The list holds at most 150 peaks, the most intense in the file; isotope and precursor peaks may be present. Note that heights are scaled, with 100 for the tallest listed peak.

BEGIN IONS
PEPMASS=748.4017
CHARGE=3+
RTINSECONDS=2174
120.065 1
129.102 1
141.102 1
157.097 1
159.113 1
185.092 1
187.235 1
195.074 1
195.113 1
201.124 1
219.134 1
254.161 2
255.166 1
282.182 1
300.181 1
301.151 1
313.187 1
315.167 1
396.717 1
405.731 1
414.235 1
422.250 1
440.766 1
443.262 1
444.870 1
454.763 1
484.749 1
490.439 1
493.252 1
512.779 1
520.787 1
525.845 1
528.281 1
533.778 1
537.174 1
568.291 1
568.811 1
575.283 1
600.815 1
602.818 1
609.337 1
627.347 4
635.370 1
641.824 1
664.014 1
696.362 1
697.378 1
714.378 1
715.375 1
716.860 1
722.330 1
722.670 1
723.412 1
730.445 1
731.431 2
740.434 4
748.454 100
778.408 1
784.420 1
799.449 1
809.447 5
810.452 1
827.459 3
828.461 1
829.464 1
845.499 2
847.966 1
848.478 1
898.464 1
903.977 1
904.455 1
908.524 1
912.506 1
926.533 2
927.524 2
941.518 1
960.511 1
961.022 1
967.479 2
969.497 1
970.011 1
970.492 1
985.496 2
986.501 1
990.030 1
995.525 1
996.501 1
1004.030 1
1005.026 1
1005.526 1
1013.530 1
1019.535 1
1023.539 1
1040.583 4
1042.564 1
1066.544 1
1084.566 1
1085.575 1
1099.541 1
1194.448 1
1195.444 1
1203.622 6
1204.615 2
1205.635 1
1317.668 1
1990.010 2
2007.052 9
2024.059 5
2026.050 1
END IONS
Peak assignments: 2007.052 is b20-H2O, 1203.622 is y12, 809.447 is b8-H2O, 740.434 is b7, 1040.583 is b10, 627.347 is b6, 827.459 is b8, 926.533 is b9, 1204.615 is y12 isotope, 219.134 is y2, 414.235 is b8++, 301.151 is internal-SVN, 1317.668 is y13, 1019.535 is y10, 609.337 is b6-H2O, 912.506 is b17++, 120.065 is y1, 454.763 is b9-H2O++, 908.524 is b9-H2O, 903.977 is b17-NH3++, 847.966 is b16++, 528.281 is b5, 313.187 is b3, 1004.030 is b20-H2O++, 520.787 is b10++, 157.097 is b3++, 1023.539 is b10-NH3, 960.511 is b19-H2O++, 443.262 is internal-KNTV, 723.412 is b7-NH3, 185.092 is b2, 201.124 is y2-H2O, 315.167 is internal-NTV, 810.452 is b8-H2O isotope, 828.461 is b8 isotope
Match: SPKNTVISVNPSTKLQEGGSVT 99%
Mods: none; Mass error: +1.2 ppm; Intensity explained: 26%; Source protein: Vascular cell adhesion protein 1 (VCAM1, P19320); Protein positions: 222-243

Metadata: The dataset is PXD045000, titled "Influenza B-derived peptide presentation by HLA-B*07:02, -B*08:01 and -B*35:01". The sample analysed here came from Homo sapiens. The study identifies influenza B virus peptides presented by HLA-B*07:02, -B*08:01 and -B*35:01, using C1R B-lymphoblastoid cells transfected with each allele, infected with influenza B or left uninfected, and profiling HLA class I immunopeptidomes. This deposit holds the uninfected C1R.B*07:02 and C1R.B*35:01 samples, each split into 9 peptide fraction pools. The sample: strain: C1R.B*07:02; material: B-lymphoblastoid cells; genotype: transfected with HLA-B*07:02; treatment: uninfected; extract: HLA class I peptides immunopurified with W6/32 antibody; fraction: pool 4. Undigested sample; no protease applied. The instrument used was Q Exactive.